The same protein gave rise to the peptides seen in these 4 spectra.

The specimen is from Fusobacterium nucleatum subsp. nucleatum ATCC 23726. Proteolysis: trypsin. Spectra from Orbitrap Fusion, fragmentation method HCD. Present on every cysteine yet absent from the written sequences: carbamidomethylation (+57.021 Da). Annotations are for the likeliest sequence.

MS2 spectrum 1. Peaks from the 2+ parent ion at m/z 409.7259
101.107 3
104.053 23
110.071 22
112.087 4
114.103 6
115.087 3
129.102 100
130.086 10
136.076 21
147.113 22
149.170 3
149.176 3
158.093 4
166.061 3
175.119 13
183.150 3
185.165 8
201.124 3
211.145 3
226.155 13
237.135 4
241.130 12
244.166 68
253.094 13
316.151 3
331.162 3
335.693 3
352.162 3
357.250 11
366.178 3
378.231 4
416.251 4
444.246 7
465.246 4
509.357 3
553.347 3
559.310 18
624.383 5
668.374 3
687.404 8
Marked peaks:
mz,ion
147.113,y1
244.166,y2
357.250,y3
559.310,y5
687.404,y6
129.102,y1-H2O
130.086,y1-NH3
226.155,y2-H2O
335.693,y6-NH3++
316.151,internal-SDL
331.162,internal-KSD
444.246,internal-KSDL
101.107,Imm-K
104.053,Imm-M
Ranked matches:
* MKSDLPK (99%)

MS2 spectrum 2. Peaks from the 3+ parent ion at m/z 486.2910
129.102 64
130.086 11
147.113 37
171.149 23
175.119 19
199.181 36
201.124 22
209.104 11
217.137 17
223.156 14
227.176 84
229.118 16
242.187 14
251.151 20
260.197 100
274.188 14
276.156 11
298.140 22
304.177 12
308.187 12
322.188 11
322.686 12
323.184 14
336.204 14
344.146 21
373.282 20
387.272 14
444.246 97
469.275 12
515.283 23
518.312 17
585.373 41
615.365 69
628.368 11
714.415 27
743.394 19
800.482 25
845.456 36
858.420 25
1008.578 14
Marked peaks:
mz,ion
175.119,y1
274.188,y2
387.272,y3
518.312,y4
615.365,y5
308.187,y5++
800.482,y7
469.275,y8++
1008.578,y9
336.204,b3
171.149,a2
322.188,internal-HLA
323.184,internal-HGK
Ranked matches:
* VVHLAHGKPMIVR (99%)
Looks chimeric with: IDDLAPAEK, charge 2, m/z 486.26; its peaks: y1 147.113, b2 229.118, y2 276.156, b3 344.146, y4 444.246, y5 515.283, y6 628.368, y7 743.394, y8 858.420

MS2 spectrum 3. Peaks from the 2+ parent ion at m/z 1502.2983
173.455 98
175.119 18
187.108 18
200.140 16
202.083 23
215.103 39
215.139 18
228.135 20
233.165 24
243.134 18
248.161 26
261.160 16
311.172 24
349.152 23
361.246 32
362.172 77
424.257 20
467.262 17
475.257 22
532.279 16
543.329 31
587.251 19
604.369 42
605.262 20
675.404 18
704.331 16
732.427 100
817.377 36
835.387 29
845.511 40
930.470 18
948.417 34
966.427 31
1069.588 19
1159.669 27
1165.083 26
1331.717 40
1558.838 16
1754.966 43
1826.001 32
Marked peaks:
mz,ion
248.161,y2
361.246,y3
604.369,y6
675.404,y7
732.427,y8
845.511,y9
1159.669,y12
1331.717,y14
1558.838,y16
1754.966,y18
1826.001,y19
215.103,b2
362.172,b3
475.257,b4
532.279,b5
835.387,b8
966.427,b9
817.377,b8-H2O
948.417,b9-H2O
187.108,a2
200.140,internal-NI-CO
202.083,internal-NS
215.139,internal-IT
228.135,internal-NI
233.165,internal-FI-CO
261.160,internal-FI
311.172,internal-PVN
424.257,internal-PVNI
Ranked matches:
* DVFIGSDTMLVAPVNIGDNSLIGAGSVITK (90%)

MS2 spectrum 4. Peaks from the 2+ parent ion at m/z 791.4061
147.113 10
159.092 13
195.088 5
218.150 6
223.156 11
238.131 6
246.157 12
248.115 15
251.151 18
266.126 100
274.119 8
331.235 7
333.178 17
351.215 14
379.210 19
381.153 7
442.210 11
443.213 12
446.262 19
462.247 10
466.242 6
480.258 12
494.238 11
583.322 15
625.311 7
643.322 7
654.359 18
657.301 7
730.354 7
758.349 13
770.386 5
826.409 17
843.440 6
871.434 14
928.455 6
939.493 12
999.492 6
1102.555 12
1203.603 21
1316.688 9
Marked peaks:
mz,ion
147.113,y1
333.178,y3
446.262,y4
583.322,y5
654.359,y6
826.409,y8
939.493,y9
1102.555,y10
1203.603,y11
1316.688,y12
266.126,b3
379.210,b4
480.258,b5
643.322,b6
928.455,b9
999.492,b10
248.115,b3-H2O
462.247,b5-H2O
238.131,a3
351.215,a4
195.088,internal-GH
223.156,internal-HL-CO
251.151,internal-HL
381.153,internal-GDAH
Ranked matches:
* AGHLTYLGDAHIGEK (99%)

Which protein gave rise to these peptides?
Bifunctional protein GlmU (glmU, Q8RHM3).

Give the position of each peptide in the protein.
MKSDLPK (14-20), VVHLAHGKPMIVR (21-33), AGHLTYLGDAHIGEK (356-370), DVFIGSDTMLVAPVNIGDNSLIGAGSVITK (395-424).

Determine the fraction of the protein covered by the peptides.
15%, that is 65 of 446 residues.